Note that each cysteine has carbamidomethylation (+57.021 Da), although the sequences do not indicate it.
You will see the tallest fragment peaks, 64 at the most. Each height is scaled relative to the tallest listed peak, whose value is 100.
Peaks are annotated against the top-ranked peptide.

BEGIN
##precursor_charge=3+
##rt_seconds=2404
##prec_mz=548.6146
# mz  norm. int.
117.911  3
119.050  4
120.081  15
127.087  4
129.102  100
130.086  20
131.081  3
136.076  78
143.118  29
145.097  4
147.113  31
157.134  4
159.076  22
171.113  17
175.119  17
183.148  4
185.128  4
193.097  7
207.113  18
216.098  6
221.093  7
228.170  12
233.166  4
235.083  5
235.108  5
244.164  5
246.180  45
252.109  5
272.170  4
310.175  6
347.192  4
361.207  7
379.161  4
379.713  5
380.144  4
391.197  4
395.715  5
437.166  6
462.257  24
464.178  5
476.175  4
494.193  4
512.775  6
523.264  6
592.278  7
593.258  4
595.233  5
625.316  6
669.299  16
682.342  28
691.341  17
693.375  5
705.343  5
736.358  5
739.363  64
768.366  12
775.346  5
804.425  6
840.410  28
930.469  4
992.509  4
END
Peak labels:
ion	m/z
y1 +K	147.113
y2 +V	246.180
y3 +D	361.207
y4 +T	462.257
y5 +Y	625.316
y6 +G	682.342
y7 +G	739.363
y8 +T	840.410
b2 +VK	228.170
b7	691.341
b8 +L	804.425
y1-H2O	129.102
y1-NH3	130.086
y10-H2O	992.509
int TG-CO	131.081
int GL-CO	143.118
int TG	159.076
int GL	171.113
int YG-CO	193.097
int AY-CO	207.113
int TGG	216.098
int YG	221.093
int AY	235.108
int TGGY	379.161
int YTD	380.144
int GYTD	437.166
imm. Y	136.076
Peptide call: VKAYGDGLTGGYTDVK (confidence 99%)
Modified residues: none
Molecular formula: C73H114N18O25
Calculated monoisotopic mass: 1642.8203 Da
Precursor error: +1.0 ppm
Matched intensity: 75%
From protein: Uncharacterized protein (DPMN_118122, A0A9D4JN80)
Location: 2587-2602
Order not fixed by the main ion series: V1-K2, A3-G7

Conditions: In terms of species, the sample is from Dreissena polymorpha. The sample was digested using trypsin. Spectra from Q Exactive.